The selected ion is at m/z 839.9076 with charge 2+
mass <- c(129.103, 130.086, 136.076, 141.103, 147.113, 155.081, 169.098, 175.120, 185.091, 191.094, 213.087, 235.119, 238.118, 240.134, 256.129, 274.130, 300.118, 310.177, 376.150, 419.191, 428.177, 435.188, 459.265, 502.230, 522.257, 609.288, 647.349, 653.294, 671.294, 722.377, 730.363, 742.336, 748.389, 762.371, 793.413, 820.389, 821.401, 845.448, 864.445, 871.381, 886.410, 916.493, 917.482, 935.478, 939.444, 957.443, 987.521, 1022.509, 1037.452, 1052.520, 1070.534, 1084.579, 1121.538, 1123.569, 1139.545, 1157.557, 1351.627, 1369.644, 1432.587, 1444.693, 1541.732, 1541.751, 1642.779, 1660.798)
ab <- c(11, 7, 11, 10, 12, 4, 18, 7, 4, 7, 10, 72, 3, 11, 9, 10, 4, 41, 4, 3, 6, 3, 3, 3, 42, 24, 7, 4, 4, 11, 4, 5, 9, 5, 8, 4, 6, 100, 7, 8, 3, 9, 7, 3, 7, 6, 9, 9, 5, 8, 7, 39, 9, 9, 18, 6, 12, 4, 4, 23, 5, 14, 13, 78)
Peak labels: 147.11 y1+ +K | 310.18 y2+ +Y | 522.26 y4+ +PD | 609.29 y5+ +S | 722.38 y6+ +L | 793.41 y7+ +A | 864.45 y8+ +A | 935.48 y9+ +A | 1022.51 y10+ +S | 1123.57 y11+ +T | 1444.69 y14+ +GTY | 1541.75 y15+ +P | 235.12 b2+ +HP | 886.41 b9+ | 957.44 b10+ +A | 1070.53 b11+ +L | 1157.56 b12+ +S | 1369.64 b14+ +PD | 129.10 y1-H2O+ | 130.09 y1-NH3+ | 917.48 y9-H2O+ | 762.37 y15-H2O++ | 274.13 b3-H2O+ | 939.44 b10-H2O+ | 1052.52 b11-H2O+ | 1139.55 b12-H2O+ | 1351.63 b14-H2O+ | 155.08 int PG | 185.09 int SP | 213.09 int PD | 238.12 int PGT-H2O | 256.13 int PGT | 300.12 int SPD | 376.15 int PDY | 419.19 int PGTY | 136.08 imm(Y)
Proposed sequence: HPGTYTSAAALSPDYK
Match confidence: firm, 99%
Modifications: none
Explained intensity: 53%
Bonds covered: 12 of 15
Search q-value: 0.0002
Neutral mass: 1677.801 Da

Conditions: The analysed material came from Streptomyces rimosus subsp. rimosus. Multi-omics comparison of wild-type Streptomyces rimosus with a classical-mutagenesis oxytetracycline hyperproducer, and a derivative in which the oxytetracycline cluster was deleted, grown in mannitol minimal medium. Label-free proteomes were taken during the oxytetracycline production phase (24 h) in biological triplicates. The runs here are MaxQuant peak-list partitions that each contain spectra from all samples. The sample: material: cells. The digesting enzyme was trypsin. Source instrument: Q Exactive HF. Processing: isotope clusters collapsed and converted to charge 1; other peaks left as measured.